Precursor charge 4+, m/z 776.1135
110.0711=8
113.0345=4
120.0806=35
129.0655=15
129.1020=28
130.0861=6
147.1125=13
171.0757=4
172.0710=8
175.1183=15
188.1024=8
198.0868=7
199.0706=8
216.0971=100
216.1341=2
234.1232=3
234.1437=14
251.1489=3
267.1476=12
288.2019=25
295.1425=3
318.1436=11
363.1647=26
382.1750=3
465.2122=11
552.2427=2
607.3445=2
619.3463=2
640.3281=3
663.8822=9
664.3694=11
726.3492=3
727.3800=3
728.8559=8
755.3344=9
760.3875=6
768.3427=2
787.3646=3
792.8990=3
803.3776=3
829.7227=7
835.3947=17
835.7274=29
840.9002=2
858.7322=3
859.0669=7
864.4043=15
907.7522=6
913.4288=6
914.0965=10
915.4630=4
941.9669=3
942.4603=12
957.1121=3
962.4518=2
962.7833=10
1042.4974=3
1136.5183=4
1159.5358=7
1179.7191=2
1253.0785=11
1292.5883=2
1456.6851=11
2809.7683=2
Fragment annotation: H immonium (110.07), F immonium (120.08), y1-H2O (129.10), y1-NH3 (130.09), y1 (147.11), a2 (188.10), b2-H2O (198.09), b2-NH3 (199.07), b2 (216.10), y2-H2O (216.13), y2 (234.14), internal FF-CO (267.15), internal FF (295.14), internal GPY (318.14), b3 (363.16), internal FFS (382.18), y5 (607.34), y6 (664.37), y13++ (728.86), y14++ (792.90), y23+++ (835.39), y23+++ iso1 (835.73), y25+++ (913.43), y8 (915.46), y17++ (941.97), y17++ iso1 (942.46), y26+++ (962.45), y26+++ iso1 (962.78), y19++ (1042.50), y10 (1159.54)
Candidate: TNFFSPGEHSNPSNKPTVEDNHGPYISK isolated at M+1
Confidence: 70%
Competing matches: TNFFSPGEHSNPSN[Deamidated]KPTVEDNHGPYISK - 15%; TNFFSPGEHSN[Deamidated]PSNKPTVEDNHGPYISK - 5%
Organism: Homo sapiens

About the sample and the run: Sampled organism(s): Homo sapiens. Conditions of this sample: method: strong cation exchange fractionation; extract: strong cation exchange peptide fraction; fraction: SCX fraction X. The protein sample was treated with trypsin for digestion. Fragmented by HCD.